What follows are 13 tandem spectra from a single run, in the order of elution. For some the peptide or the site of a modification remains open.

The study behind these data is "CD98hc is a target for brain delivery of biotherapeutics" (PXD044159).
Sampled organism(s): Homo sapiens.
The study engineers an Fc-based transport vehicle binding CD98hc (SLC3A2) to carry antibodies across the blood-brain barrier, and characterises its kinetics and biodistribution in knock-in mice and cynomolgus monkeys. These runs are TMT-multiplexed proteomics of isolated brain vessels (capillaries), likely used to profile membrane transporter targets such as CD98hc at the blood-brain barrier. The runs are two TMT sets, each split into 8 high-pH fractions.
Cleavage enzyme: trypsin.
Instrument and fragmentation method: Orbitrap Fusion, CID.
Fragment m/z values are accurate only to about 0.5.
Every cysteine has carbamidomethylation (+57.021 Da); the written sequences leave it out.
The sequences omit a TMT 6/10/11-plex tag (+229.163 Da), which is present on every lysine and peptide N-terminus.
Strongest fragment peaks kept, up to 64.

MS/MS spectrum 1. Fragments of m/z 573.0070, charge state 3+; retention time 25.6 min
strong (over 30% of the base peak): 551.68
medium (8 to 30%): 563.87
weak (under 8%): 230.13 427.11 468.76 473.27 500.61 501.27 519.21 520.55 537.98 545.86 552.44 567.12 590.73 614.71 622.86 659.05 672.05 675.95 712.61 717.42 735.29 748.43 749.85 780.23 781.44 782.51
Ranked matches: {"HKEM[Oxidation]PFPK": "highly likely"}
Chemical formula: C71[13C]12H132N15[15N]3O18S
Error: -0.6 ppm
Cleavages seen: 2 of 7
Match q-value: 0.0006
Protein: Beta-casein (CSN2, P02666)
Taxon: Bos taurus
Ions assigned: 622.86 -> b6^2; 473.27 -> y2; 717.42 -> y4; 567.12 -> prec-H2O^3

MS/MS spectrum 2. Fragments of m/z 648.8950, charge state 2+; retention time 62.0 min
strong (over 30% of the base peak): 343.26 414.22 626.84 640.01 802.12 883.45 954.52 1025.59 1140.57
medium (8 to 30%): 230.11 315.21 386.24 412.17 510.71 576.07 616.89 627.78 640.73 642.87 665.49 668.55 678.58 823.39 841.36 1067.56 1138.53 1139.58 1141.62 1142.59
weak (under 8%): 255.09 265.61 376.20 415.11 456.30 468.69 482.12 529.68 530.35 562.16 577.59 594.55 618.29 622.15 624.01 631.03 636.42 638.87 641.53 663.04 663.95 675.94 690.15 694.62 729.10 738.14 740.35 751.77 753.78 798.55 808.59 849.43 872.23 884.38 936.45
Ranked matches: {"LAPTQTLAPR": "almost certain"}
Chemical formula: C55[13C]4H102N15[15N]O16
Error: -0.8 ppm
Cleavages seen: 5 of 9
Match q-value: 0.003
Protein: Leucine-rich repeat LGI family member 4 (LGI4, Q8N135)
Taxon: Homo sapiens
Ions assigned: 954.52 -> y9; 883.45 -> y8; 414.22 -> b2; 343.26 -> b1 or y3; 640.01 -> prec-H2O^2; 1025.59 -> b8; 315.21 -> a1; 841.36 -> b6; 386.24 -> a2; 823.39 -> b6-H2O; 255.09 -> y2-NH3; 884.38 -> y8 13C; 740.35 -> b5; 456.30 -> y4; 415.11 -> b2 13C

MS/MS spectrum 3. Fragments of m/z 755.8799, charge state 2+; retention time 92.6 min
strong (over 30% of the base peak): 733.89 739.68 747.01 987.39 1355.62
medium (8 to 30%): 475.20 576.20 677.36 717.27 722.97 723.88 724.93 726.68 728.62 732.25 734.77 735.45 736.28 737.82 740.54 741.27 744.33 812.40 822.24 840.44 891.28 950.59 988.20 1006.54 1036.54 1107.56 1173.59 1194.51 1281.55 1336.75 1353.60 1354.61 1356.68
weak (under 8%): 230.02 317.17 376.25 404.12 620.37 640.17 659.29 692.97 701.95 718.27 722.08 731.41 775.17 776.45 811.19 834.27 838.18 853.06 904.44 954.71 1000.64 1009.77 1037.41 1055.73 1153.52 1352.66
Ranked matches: {"SSATTYFWYR": "almost certain"}
Chemical formula: C69[13C]4H100N15[15N]O19
Error: -0.2 ppm
Cleavages seen: 9 of 9
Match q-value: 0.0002
Protein: Sodium-dependent neutral amino acid transporter SLC6A17 (SLC6A17, Q9H1V8)
Taxon: Homo sapiens
Ions assigned: 747.01 -> prec-H2O^2; 987.39 -> b7; 840.44 -> b6; 1173.59 -> b8; 1194.51 -> y9; 1036.54 -> y7; 677.36 -> b5; 576.20 -> b4; 1336.75 -> b9; 812.40 -> a6; 988.20 -> b7 13C; 1107.56 -> y8; 475.20 -> b3; 317.17 -> b1; 376.25 -> a2; 1037.41 -> y7 13C; 659.29 -> b5-H2O; 834.27 -> y5; 404.12 -> b2

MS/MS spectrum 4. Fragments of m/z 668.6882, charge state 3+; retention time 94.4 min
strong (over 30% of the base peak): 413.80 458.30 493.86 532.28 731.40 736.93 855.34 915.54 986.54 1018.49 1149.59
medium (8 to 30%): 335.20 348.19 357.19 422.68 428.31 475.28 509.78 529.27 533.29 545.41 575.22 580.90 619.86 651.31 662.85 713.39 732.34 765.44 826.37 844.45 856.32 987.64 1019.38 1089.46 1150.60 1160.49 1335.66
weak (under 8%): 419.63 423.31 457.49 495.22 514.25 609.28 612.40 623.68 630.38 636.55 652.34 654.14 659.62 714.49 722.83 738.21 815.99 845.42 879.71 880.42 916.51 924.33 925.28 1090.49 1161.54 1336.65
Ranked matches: {"EAVTTIAAYWHGTQAR": "almost certain"}
Chemical formula: C87[13C]4H139N24[15N]O26
Error: +0.0 ppm
Cleavages seen: 12 of 15
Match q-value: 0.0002
Protein: Unconventional myosin-Ib (MYO1B, O43795)
Taxon: Homo sapiens
Ions assigned: 532.28 -> y5; 458.30 -> b7^2 or y4-NH3; 855.34 -> y7; 986.54 -> b8; 1149.59 -> b9; 736.93 -> b11^2; 493.86 -> b8^2; 915.54 -> b7 or b15^2; 731.40 -> b5; 1018.49 -> y8; 422.68 -> b6^2; 335.20 -> y6^2; 662.85 -> prec-H2O^3; 713.39 -> b5-H2O; 509.78 -> y8^2; 1089.46 -> y9; 545.41 -> y9^2; 765.44 -> b12^2; 428.31 -> y7^2; 1335.66 -> b10; 580.90 -> y10^2; 357.19 -> y3-NH3; 475.28 -> y4; 844.45 -> b6; 1160.49 -> y10; 856.32 -> y7 13C; 651.31 -> y6-H2O; 529.27 -> b3; 987.64 -> b8 13C; 533.29 -> y5 13C; 1150.60 -> b9 13C; 1019.38 -> y8 13C; 575.22 -> b9^2; 826.37 -> b6-H2O; 732.34 -> b5 13C; 815.99 -> b13^2; 1090.49 -> y9 13C; 1161.54 -> y10 13C; 714.49 -> b5-H2O 13C; 738.21 -> y13^2; 1336.65 -> b10 13C; 612.40 -> b4-H2O; 845.42 -> b6 13C; 514.25 -> y5-H2O; 880.42 -> b14^2; 630.38 -> b4

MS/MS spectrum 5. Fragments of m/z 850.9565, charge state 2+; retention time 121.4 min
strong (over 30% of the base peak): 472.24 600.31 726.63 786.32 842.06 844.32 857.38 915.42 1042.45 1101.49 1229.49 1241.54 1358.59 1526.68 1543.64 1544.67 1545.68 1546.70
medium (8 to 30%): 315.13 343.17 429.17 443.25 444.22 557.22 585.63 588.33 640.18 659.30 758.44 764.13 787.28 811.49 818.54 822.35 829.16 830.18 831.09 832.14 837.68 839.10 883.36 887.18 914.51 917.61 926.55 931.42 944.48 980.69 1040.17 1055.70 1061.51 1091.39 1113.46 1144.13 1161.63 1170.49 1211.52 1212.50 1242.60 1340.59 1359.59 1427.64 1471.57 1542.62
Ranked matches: {"LEQWAGQAGAWVR": "almost certain"}
Chemical formula: C75[13C]4H118N21[15N]O20
Error: -0.8 ppm
Cleavages seen: 12 of 12
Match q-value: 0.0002
Protein: Epidermal growth factor-like protein 8 (EGFL8, Q99944)
Taxon: Homo sapiens
Ions assigned: 1229.49 -> y11; 1358.59 -> y12; 786.32 -> b4; 472.24 -> b2; 1101.49 -> y10; 915.42 -> y9; 842.06 -> prec-H2O^2; 1241.54 -> b10; 600.31 -> b3; 1526.68 -> b12; 844.32 -> y8; 857.38 -> b5; 1042.45 -> b7; 588.33 -> y5; 1113.46 -> b8; 659.30 -> y6; 343.17 -> b1; 1427.64 -> b11; 914.51 -> b6; 1170.49 -> b9; 758.44 -> a4; 315.13 -> a1; 1359.59 -> y12 13C; 1242.60 -> b10 13C; 444.22 -> a2; 1212.50 -> y11-NH3; 1340.59 -> y12-H2O; 1211.52 -> y11-H2O; 443.25 -> y3-NH3

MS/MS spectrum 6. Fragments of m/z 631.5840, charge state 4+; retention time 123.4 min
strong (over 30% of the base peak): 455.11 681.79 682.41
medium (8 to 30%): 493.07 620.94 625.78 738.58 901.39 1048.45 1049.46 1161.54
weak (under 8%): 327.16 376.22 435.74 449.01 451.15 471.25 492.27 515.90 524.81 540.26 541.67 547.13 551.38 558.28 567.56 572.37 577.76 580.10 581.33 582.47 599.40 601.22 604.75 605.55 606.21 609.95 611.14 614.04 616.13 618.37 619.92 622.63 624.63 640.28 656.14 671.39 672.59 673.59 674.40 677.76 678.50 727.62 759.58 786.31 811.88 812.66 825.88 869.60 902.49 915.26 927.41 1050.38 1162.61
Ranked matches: {"AGLSLDDFIPGHLQSHIGSSSR": "almost certain"}
Chemical formula: C107[13C]4H176N31[15N]O35
Error: -0.5 ppm
Cleavages seen: 10 of 21
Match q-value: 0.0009
Protein: Vinexin (SORBS3, O60504)
Taxon: Homo sapiens
Ions assigned: 681.79 -> y13^2; 455.11 -> y13^3; 901.39 -> b7; 1048.45 -> b8; 738.58 -> y14^2; 493.07 -> y5; 1049.46 -> b8 13C; 1161.54 -> b9; 620.94 -> b10-H2O^2; 902.49 -> b7 13C; 558.28 -> b4; 604.75 -> y11^2; 471.25 -> b3; 671.39 -> b5; 869.60 -> y16^2; 1162.61 -> b9 13C; 811.88 -> y15^2; 606.21 -> y6; 540.26 -> b4-H2O; 786.31 -> b6

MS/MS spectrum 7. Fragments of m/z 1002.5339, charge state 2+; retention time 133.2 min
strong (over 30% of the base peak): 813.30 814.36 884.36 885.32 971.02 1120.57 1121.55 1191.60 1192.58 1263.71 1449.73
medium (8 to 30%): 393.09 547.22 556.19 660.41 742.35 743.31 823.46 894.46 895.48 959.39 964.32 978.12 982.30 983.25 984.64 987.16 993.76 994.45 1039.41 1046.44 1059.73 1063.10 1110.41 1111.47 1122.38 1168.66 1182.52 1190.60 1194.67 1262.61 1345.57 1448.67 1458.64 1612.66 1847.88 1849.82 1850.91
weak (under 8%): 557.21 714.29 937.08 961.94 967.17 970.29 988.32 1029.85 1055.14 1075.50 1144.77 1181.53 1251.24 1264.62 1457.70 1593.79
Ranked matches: {"YYWAAPEAYLGNK": "almost certain"}
Chemical formula: C91[13C]8H140N18[15N]2O24
Error: -1.3 ppm
Cleavages seen: 9 of 12
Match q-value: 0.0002
Protein: Laminin subunit alpha-1 (LAMA1, P25391)
Taxon: Homo sapiens
Ions assigned: 1120.57 -> y8; 1121.55 -> y8 13C; 884.36 -> b5; 813.30 -> b4; 1191.60 -> y9; 556.19 -> b2; 742.35 -> b3; 1262.61 -> y10; 1448.67 -> y11; 547.22 -> y3; 894.46 -> y6; 660.41 -> y4; 393.09 -> b1; 823.46 -> y5; 993.76 -> prec-H2O^2; 895.48 -> y6 13C; 1110.41 -> b7; 994.45 -> prec-NH3^2; 714.29 -> a3; 1457.70 -> b10; 1181.53 -> b8; 1593.79 -> y12-H2O; 557.21 -> b2 13C

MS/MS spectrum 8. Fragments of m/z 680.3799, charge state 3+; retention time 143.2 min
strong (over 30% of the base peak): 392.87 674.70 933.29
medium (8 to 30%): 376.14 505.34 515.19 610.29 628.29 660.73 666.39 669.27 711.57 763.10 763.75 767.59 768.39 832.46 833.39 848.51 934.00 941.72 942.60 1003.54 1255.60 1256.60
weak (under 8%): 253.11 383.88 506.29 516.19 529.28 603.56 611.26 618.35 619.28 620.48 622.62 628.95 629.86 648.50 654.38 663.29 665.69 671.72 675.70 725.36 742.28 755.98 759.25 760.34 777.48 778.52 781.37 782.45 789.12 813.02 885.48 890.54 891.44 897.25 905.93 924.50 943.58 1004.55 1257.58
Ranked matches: {"DALFTILHDLRPQDR": "almost certain"}
Chemical formula: C88[13C]4H148N25[15N]O26
Error: +0.8 ppm
Cleavages seen: 7 of 14
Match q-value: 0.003
Protein: Inter-alpha-trypsin inhibitor heavy chain H5 (ITIH5, Q86UX2)
Taxon: Homo sapiens
Ions assigned: 933.29 -> b14^2; 392.87 -> y6^2; 674.70 -> prec-H2O^3; 1255.60 -> b9; 515.19 -> y4; 763.10 -> b11^2; 628.29 -> b9^2; 1003.54 -> b7; 1004.55 -> b7 13C; 529.28 -> b3; 777.48 -> b5; 890.54 -> b6; 755.98 -> y12^2; 654.38 -> y5-NH3

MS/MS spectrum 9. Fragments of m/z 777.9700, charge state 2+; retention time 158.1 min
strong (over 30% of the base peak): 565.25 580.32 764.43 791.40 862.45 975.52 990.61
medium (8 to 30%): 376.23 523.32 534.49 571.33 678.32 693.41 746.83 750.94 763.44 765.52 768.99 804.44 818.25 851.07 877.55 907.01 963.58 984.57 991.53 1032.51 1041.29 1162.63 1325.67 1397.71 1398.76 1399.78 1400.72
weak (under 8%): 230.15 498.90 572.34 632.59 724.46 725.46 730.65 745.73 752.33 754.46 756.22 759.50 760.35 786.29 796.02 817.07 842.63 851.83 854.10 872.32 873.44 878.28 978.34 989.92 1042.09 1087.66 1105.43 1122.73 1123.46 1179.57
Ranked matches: {"YGDLIALGFK": "almost certain"}
Chemical formula: C69[13C]8H121N13[15N]2O18
Error: +2.0 ppm
Cleavages seen: 8 of 9
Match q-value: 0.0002
Protein: Long-chain-fatty-acid--CoA ligase ACSBG1 (ACSBG1, Q96GR2)
Taxon: Homo sapiens
Ions assigned: 565.25 -> b3; 990.61 -> y7; 764.43 -> y5; 580.32 -> y3; 862.45 -> b6; 791.40 -> b5; 975.52 -> b7; 678.32 -> b4; 693.41 -> y4; 376.23 -> y1; 877.55 -> y6; 1162.63 -> y9; 768.99 -> prec-H2O^2; 991.53 -> y7 13C; 763.44 -> a5; 765.52 -> y5 13C; 1032.51 -> b8; 523.32 -> y2; 1179.57 -> b9; 1087.66 -> y8-H2O

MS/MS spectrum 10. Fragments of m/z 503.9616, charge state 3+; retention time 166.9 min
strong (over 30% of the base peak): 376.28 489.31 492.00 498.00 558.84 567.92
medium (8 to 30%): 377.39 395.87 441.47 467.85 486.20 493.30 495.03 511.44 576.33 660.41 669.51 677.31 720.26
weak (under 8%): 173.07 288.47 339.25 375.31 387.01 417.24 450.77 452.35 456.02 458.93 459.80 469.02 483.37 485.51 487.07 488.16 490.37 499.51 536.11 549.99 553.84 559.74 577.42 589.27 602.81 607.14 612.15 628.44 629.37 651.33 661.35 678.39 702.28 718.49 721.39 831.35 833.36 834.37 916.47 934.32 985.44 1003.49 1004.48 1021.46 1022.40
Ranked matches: {"YQGEVQSLK": "less likely", "YQGVEQSLK": "less likely", "FLDWTELK": "less likely"}
Ions assigned under the best match: 558.84 -> b8-H2O^2 or y8^2; 567.92 -> b8^2; 498.00 -> prec-H2O^3; 376.28 -> y1; 489.31 -> y2; 493.30 -> a2; 576.33 -> y3; 511.44 -> b7^2; 486.20 -> y7-H2O^2; 467.85 -> b6^2; 495.03 -> y7^2; 377.39 -> y1 13C; 1003.49 -> b7-H2O; 577.42 -> y3 13C; 934.32 -> b6; 490.37 -> y2 13C; 1021.46 -> b7; 916.47 -> b6-H2O

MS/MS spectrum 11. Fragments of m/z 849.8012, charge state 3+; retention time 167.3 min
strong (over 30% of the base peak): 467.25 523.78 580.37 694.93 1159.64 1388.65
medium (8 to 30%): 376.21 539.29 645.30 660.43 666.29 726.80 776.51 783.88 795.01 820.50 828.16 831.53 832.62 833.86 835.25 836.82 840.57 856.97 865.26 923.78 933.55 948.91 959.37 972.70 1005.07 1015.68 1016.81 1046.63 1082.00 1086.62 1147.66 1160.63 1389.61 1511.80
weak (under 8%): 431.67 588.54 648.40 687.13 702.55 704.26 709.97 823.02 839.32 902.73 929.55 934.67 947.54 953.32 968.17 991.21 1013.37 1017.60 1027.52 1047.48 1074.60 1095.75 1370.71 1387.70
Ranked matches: {"VSSYPVALIPGQFQEYYK": "almost certain"}
Chemical formula: C116[13C]8H185N23[15N]2O32
Error: -0.3 ppm
Cleavages seen: 10 of 17
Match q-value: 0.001
Protein: PHD finger protein 10 (PHF10, Q8WUB8)
Taxon: Homo sapiens
Ions assigned: 1388.65 -> y9; 694.93 -> y9^2; 1159.64 -> b9; 523.78 -> b8^2; 580.37 -> b9^2; 467.25 -> b7^2; 831.53 -> y4; 1389.61 -> y9 13C; 1086.62 -> b17^2; 376.21 -> y1; 1046.63 -> b8; 933.55 -> b7; 1160.63 -> b9 13C; 795.01 -> b13^2; 666.29 -> b4; 832.62 -> y4 13C; 923.78 -> b15^2; 539.29 -> y2; 959.37 -> y5; 1005.07 -> b16^2; 431.67 -> b6^2; 702.55 -> y3; 1047.48 -> b8 13C; 1370.71 -> y9-H2O; 934.67 -> b7 13C

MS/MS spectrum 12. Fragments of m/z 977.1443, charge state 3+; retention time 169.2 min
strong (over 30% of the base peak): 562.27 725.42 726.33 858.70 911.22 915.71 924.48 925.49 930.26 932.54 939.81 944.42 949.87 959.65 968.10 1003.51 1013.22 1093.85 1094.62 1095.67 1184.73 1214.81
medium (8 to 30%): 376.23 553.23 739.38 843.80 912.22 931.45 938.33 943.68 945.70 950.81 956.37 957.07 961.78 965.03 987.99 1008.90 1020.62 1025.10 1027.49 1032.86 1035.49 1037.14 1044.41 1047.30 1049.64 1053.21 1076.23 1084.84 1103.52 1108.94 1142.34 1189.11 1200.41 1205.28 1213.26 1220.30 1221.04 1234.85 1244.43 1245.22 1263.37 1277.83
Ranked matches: {"LPLWGQPSDQNCYDDSVYWK": "highly likely"}
Chemical formula: C128[13C]8H195N29[15N]2O39S
Error: -1.6 ppm
Cleavages seen: 7 of 19
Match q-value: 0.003
Protein: Ammonium transporter Rh type A (RHAG, Q02094)
Taxon: Homo sapiens
Ions assigned: 924.48 -> b6; 725.42 -> y3; 1003.51 -> y14^2; 1184.73 -> b18^2; 911.22 -> y12^2; 726.33 -> y3 13C; 925.49 -> b6 13C; 562.27 -> y2; 376.23 -> y1; 1277.83 -> b19^2; 553.23 -> b3; 1189.11 -> y17^2; 739.38 -> b4; 1044.41 -> b16-H2O^2

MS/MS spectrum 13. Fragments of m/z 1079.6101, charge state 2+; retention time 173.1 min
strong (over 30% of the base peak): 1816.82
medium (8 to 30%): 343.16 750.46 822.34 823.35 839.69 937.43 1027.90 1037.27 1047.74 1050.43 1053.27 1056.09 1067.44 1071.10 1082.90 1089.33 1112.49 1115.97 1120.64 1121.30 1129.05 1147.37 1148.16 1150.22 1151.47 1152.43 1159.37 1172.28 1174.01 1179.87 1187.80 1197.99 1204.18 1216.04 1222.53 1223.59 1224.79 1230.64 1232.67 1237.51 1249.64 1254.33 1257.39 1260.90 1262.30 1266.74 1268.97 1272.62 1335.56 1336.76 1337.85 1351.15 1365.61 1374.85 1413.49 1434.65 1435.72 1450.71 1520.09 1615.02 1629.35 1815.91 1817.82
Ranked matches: {"LPNGLVIASLENYSPVSR": "highly likely"}
Chemical formula: C94[13C]4H161N24[15N]O29
Error: +2.8 ppm
Cleavages seen: 7 of 17
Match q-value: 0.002
Protein: Cytochrome b-c1 complex subunit 2, mitochondrial (UQCRC2, P22695)
Taxon: Homo sapiens
Ions assigned: 1336.76 -> b11; 823.35 -> b6; 1335.56 -> y12; 1815.91 -> y17; 1222.53 -> y11; 1337.85 -> b11 13C; 1151.47 -> y10; 343.16 -> b1; 1434.65 -> y13; 822.34 -> y7; 1450.71 -> b12